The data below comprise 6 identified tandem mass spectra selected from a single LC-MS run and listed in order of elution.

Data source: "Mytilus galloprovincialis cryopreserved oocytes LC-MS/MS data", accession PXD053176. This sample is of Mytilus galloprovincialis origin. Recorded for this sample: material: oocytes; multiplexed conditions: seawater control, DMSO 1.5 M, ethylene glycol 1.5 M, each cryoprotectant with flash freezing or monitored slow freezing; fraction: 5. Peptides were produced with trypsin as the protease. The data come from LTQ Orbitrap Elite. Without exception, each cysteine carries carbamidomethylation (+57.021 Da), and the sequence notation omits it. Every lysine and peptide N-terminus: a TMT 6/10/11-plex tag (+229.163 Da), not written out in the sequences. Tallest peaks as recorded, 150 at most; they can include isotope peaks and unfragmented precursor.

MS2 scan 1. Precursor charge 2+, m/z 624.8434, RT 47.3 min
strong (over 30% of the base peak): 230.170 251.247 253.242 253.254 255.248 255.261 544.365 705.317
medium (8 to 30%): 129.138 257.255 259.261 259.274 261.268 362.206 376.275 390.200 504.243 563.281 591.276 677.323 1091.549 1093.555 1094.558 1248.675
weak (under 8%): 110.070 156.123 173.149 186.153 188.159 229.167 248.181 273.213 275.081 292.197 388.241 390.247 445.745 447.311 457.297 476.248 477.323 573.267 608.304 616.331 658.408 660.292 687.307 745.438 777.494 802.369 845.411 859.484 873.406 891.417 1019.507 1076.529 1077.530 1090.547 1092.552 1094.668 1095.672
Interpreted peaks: 376.275 [y1], 447.311 [y2], 544.365 [y3], 658.408 [y4], 745.438 [y5], 859.484 [y6], 390.200 [b1], 504.243 [b2], 591.276 [b3], 705.317 [b4], 802.369 [b5], 873.406 [b6], 573.267 [b3-H2O], 687.307 [b4-H2O], 362.206 [a1], 476.248 [a2], 563.281 [a3], 677.323 [a4], 845.411 [a6], 616.331 [precursor-NH3^2], 1248.675 [precursor], 230.170 [tag ion], 129.138 [reporter ion]
Likeliest peptide: CNSNPAK
Est. probability: 99%

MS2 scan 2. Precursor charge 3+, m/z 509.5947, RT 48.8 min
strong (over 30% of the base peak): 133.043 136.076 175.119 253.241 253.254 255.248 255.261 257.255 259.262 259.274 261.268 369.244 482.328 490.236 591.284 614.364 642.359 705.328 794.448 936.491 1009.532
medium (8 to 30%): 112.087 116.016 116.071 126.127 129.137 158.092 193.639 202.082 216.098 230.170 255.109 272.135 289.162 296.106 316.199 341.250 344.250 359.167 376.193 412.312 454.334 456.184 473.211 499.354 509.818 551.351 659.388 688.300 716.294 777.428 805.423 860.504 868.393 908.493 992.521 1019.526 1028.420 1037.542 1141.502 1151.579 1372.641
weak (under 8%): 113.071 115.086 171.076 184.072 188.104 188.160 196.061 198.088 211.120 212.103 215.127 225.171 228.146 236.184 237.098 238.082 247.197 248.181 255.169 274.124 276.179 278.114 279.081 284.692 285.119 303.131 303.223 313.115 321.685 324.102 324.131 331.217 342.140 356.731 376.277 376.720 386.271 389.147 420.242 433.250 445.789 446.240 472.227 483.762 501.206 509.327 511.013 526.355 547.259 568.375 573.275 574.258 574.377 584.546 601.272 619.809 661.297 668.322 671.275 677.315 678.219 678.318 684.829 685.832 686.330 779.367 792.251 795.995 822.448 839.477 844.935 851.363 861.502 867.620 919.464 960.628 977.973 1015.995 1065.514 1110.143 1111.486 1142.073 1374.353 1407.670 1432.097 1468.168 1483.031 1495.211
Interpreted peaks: 175.119 [y1], 289.162 [y2], 376.193 [y3], 490.236 [y4], 591.284 [y5], 705.328 [y6], 868.393 [y7], 1028.420 [y8], 1141.502 [y9], 386.271 [b1], 193.639 [b1^2], 499.354 [b2], 659.388 [b3], 822.448 [b4], 936.491 [b5], 1037.542 [b6], 1151.579 [b7], 619.809 [b8^2], 158.092 [y1-NH3], 272.135 [y2-NH3], 359.167 [y3-NH3], 472.227 [y4-H2O], 473.211 [y4-NH3], 573.275 [y5-H2O], 574.258 [y5-NH3], 688.300 [y6-NH3], 851.363 [y7-NH3], 482.328 [b2-NH3], 642.359 [b3-NH3], 321.685 [b3-NH3^2], 805.423 [b4-NH3], 919.464 [b5-NH3], 1019.526 [b6-H2O], 668.322 [b9-NH3^2], 794.448 [a4], 908.493 [a5], 184.072 [NS-H2O internal], 188.104 [NT-CO internal], 198.088 [NT-H2O internal], 202.082 [NS internal], 216.098 [NT internal], 274.124 [LC internal], 278.114 [YN internal], 285.119 [TNS-H2O internal], 296.106 [CY-CO internal], 303.131 [TNS internal], 324.102 [CY internal], 112.087 [imm R-NH3], 133.043 [imm C(cam)], 136.076 [imm Y], 230.170 [tag ion], 126.127 [reporter ion], 129.137 [reporter ion]
Likeliest peptide: RLCYNTNSNR
Est. probability: 99%

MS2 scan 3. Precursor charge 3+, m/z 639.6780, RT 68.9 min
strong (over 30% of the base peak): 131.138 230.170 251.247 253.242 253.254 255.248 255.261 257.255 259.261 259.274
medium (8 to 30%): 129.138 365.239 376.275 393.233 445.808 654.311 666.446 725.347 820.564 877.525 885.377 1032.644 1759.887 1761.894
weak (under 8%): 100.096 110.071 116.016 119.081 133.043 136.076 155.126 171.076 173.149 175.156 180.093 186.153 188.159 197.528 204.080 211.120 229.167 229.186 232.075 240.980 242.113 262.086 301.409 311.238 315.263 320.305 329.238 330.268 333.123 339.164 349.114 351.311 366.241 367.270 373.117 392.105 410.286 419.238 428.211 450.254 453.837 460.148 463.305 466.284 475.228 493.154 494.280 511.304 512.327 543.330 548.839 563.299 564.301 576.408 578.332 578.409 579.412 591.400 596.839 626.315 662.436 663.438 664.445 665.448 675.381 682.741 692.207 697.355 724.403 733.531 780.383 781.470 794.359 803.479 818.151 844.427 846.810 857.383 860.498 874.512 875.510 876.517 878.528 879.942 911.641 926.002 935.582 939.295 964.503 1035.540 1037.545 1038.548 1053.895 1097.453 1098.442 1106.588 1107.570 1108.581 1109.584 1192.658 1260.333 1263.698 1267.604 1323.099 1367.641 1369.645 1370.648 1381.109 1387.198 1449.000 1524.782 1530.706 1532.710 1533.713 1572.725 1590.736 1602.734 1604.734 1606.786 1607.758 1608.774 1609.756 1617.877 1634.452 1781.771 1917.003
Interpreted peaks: 376.275 [y1], 733.531 [y2], 367.270 [y2^2], 820.564 [y3], 935.582 [y4], 1032.644 [y5], 596.839 [y6^2], 1263.698 [y7], 1524.782 [y9], 393.233 [b1], 494.280 [b2], 654.311 [b3], 725.347 [b4], 885.377 [b5], 1097.453 [b7], 365.239 [a1], 466.284 [a2], 626.315 [a3], 697.355 [a4], 857.383 [a5], 1917.003 [precursor], 133.043 [imm C(cam)], 136.076 [imm Y], 230.170 [tag ion], 129.138 [reporter ion], 131.138 [reporter ion], 366.241 [a1 iso1]
Likeliest peptide: YTCACPDSKK
Est. probability: 90%

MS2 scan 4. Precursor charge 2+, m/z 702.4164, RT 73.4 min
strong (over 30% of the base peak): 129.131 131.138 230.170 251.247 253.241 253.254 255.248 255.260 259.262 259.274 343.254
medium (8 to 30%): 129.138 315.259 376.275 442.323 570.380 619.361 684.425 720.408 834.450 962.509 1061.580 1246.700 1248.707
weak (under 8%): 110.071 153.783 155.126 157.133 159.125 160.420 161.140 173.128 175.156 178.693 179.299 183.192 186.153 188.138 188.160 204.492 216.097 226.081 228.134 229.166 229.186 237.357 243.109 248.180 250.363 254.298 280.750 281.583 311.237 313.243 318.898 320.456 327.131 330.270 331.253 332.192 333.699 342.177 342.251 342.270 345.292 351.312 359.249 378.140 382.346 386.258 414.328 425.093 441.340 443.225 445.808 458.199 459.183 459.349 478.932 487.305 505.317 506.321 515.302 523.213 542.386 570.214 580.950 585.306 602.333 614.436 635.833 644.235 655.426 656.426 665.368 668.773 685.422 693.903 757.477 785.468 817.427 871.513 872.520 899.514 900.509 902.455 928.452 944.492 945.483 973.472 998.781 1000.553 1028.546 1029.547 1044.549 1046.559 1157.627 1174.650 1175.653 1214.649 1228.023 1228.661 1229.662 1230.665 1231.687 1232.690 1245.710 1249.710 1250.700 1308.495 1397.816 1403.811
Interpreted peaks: 376.275 [y1], 505.317 [y2], 619.361 [y3], 720.408 [y4], 834.450 [y5], 962.509 [y6], 1061.580 [y7], 343.254 [b1], 442.323 [b2], 570.380 [b3], 684.425 [b4], 785.468 [b5], 899.514 [b6], 359.249 [y1-NH3], 487.305 [y2-H2O], 602.333 [y3-NH3], 817.427 [y5-NH3], 944.492 [y6-H2O], 945.483 [y6-NH3], 1044.549 [y7-NH3], 315.259 [a1], 414.328 [a2], 542.386 [a3], 656.426 [a4], 757.477 [a5], 871.513 [a6], 693.903 [precursor-NH3^2], 342.177 [VQN internal], 443.225 [VQNT internal], 458.199 [QNTN internal], 459.183 [NTNE internal], 230.170 [tag ion], 129.131 [reporter ion], 129.138 [reporter ion], 131.138 [reporter ion], 506.321 [y2 iso1], 685.422 [b4 iso1], 872.520 [a6 iso1], 900.509 [b6 iso1]
Likeliest peptide: LVQNTNEK
Est. probability: 99%

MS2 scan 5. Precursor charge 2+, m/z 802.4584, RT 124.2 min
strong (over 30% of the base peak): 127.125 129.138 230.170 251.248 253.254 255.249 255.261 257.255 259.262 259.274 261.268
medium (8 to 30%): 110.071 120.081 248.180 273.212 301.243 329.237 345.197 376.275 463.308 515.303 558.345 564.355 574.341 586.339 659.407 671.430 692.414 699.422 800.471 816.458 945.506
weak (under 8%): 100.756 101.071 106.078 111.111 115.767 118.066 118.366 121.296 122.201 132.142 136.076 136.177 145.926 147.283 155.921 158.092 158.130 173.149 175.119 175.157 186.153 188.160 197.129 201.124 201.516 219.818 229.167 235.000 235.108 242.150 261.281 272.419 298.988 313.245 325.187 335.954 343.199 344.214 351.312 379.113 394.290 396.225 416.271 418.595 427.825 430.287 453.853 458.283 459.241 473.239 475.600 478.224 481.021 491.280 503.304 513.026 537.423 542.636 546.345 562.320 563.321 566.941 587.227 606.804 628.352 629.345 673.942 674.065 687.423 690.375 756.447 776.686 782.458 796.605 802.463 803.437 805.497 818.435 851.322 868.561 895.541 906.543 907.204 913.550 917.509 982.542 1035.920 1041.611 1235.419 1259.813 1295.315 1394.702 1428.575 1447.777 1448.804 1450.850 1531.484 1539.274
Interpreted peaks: 376.275 [y1], 659.407 [y3], 329.237 [b1], 416.271 [b2], 503.304 [b3], 574.341 [b4], 687.423 [b5], 816.458 [b6], 945.506 [b7], 629.345 [y9-H2O^2], 301.243 [a1], 546.345 [a4], 917.509 [a7], 802.463 [precursor^2], 230.170 [tag ion], 127.125 [reporter ion], 129.138 [reporter ion]
Likeliest peptide: VSSALEEPWK
Est. probability: 90%
Probably co-isolated: DLGALTLQTSK, charge 2, m/z 802.98; its peaks: 458.283 [b2], 463.308 [y2], 515.303 [b3], 564.355 [y3], 586.339 [b4], 692.414 [y4], 699.422 [b5], 800.471 [b6], 805.497 [y5], 906.543 [y6], 913.550 [b7], 1041.611 [b8]

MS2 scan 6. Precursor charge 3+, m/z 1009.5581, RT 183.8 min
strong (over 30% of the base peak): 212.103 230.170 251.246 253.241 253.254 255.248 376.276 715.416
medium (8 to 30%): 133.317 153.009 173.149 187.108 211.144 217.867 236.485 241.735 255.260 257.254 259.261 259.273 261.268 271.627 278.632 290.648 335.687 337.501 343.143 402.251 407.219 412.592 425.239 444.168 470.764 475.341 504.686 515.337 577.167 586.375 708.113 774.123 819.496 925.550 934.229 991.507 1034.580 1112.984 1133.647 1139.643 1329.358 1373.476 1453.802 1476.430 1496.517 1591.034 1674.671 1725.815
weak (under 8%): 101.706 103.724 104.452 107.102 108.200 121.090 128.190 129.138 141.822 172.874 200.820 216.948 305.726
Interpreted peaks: 376.276 [y1], 475.341 [y2], 819.496 [y5], 1034.580 [y7], 1133.647 [y8], 402.251 [b2], 515.337 [b3], 586.375 [b4], 715.416 [b5], 925.550 [b7], 1139.643 [b9], 343.143 [PNM internal], 425.239 [PLVD internal], 230.170 [tag ion], 129.138 [reporter ion]
Likeliest peptide: TAIAEPLVDVVDPNMVVTNACLVK
Est. probability: 90%